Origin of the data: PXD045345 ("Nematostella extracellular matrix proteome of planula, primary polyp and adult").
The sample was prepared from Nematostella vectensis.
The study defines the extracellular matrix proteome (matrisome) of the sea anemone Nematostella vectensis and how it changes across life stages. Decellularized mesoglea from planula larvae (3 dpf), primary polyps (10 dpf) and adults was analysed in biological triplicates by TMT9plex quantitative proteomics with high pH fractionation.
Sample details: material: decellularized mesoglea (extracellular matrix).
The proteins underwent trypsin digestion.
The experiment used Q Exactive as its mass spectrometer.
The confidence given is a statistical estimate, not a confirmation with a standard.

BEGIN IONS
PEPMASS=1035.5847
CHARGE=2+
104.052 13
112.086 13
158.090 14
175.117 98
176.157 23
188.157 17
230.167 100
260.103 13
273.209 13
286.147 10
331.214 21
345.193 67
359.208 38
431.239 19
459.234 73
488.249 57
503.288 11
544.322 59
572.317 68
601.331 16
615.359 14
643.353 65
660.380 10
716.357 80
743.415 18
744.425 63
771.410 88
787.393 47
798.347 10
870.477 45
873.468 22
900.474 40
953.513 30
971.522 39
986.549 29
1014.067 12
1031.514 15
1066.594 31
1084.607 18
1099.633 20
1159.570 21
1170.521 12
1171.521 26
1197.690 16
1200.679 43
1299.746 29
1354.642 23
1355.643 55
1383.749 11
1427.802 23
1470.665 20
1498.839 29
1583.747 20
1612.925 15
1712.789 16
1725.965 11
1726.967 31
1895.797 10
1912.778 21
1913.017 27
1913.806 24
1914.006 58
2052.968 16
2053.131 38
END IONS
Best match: (+229.16)-DNLAQVTILEGLAASGLR
Conf.: high
Calculated mass: 2069.1684 Da | Share of listed intensity explained: 57% | Bonds covered: 13 of 17 | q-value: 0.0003 | Source protein: tRNA (guanine(26)-N(2))-dimethyltransferase (NEMVEDRAFT_v1g238527, A7RIG7) | Protein positions: 89-106
Peak labels: 112.086 is imm. R-NH3, 158.090 is y_1-NH3, 175.117 is y_1, 230.167 is whole tag, 345.193 is b_1, 431.239 is a_2, 459.234 is b_2, 503.288 is y_5, 544.322 is a_3, 572.317 is b_3, 615.359 is a_4, 643.353 is b_4, 743.415 is a_5, 744.425 is y_8, 771.410 is b_5, 870.477 is b_6, 873.468 is y_9, 953.513 is b_7-H2O, 971.522 is b_7, 986.549 is y_10, 1066.594 is b_8-H2O, 1084.607 is b_8, 1099.633 is y_11, 1197.690 is b_9, 1200.679 is y_12, 1299.746 is y_13, 1383.749 is b_11, 1427.802 is y_14, 1498.839 is y_15